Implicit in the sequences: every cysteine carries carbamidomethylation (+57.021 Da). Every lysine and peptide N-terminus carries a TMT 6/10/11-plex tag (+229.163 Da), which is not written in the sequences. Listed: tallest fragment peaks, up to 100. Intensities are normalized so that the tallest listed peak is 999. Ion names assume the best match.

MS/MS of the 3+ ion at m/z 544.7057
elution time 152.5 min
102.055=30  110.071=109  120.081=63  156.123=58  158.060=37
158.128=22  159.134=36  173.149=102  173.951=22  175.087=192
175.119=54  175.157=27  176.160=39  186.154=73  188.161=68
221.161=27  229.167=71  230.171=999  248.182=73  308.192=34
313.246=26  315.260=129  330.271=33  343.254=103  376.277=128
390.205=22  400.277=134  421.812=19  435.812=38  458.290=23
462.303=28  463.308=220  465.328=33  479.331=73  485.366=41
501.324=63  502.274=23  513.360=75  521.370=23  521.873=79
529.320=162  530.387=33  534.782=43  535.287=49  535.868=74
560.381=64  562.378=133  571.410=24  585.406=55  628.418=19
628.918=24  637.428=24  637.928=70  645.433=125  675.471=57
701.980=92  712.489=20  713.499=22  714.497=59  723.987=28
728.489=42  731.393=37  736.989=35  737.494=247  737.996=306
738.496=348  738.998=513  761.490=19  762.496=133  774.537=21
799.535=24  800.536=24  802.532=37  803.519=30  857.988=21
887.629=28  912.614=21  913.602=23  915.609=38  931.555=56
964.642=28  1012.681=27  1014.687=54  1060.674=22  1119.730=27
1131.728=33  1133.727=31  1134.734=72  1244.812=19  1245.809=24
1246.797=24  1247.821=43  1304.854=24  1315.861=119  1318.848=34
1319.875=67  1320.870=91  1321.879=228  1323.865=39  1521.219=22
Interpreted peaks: 230.171 = whole tag, 315.260 = a1, 343.254 = b1, 376.277 = y1, 400.277 = b2, 435.812 = b4++, 463.308 = y2, 479.331 = b5++, 485.366 = a3, 513.360 = b3, 535.868 = b6++, 560.381 = y6++, 562.378 = y3, 585.406 = b7++, 628.918 = b8++, 645.433 = y8++, 675.471 = y4, 762.496 = y5
Putative peptide: LGLKSLVSK
Estimated confidence: high, 99%
PTMs: only the fixed ones
Formula: C67[13C]12H141N14[15N]3O18
Precursor error: -0.1 ppm
Matched intensity: 34%
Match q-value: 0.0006

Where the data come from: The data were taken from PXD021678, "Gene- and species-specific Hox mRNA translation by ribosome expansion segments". Derived from Mus musculus. The study asks how a stem-loop in the 5' UTR of mouse Hoxa9 mRNA recruits ribosomes through rRNA expansion segment ES9S. RNA-protein complexes were pulled down with 4xS1m-aptamer fusion RNAs (Hoxa9 elements P3 and P4 in C3H/10T1/2 cell lysate; Hoxa9 IRES180 and an unrelated viral IRES in E11.5 embryo lysate) against an aptamer-only control, and quantified by TMT 6plex. The sample: strain: C3H/10T1/2; material: cell lysate; extract: 4xS1m aptamer RNA pulldown, RNase A eluate. Peptides were produced with trypsin as the protease. Instrument: LTQ Orbitrap Elite, HCD.